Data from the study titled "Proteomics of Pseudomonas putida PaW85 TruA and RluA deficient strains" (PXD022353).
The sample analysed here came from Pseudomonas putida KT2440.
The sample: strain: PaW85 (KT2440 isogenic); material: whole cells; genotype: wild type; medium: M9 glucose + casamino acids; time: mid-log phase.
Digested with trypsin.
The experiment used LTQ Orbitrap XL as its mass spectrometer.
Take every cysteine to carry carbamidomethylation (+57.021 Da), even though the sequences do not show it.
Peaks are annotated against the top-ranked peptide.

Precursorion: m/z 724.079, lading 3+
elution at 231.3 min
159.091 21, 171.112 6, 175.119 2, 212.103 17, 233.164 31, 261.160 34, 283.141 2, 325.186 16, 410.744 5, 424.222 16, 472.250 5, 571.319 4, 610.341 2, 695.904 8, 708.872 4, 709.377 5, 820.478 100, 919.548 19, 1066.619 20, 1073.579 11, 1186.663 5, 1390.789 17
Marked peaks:
- 175.119: y1
- 212.103: internal-PN
- 233.164: a2
- 261.160: b2
- 283.141: internal-APN
- 325.186: internal-PNL
- 410.744: y7++
- 424.222: b3
- 571.319: internal-PNLFV
- 610.341: y5
- 695.904: y12++
- 820.478: y7
- 919.548: y8
- 1066.619: y9
- 1390.789: y12
Candidates:
1) IFYLATAPNLFVPIANHLR [fairly high]
Modified residues: none
Chemical formula: C105H160N26O24
Monoisotopic mass: 2169.2099 Da
Matched intensity: 84%
Cleavages seen: 8 of 18
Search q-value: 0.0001
Source protein: Glucose-6-phosphate 1-dehydrogenase (zwf, Q88C32)
Position in protein: 116-134
Organism: Pseudomonas putida
Observed mass: 2169.215 Da
Order taken from the database: I1-F2, L4-A7, P8-L10, P13-I14, A15-L18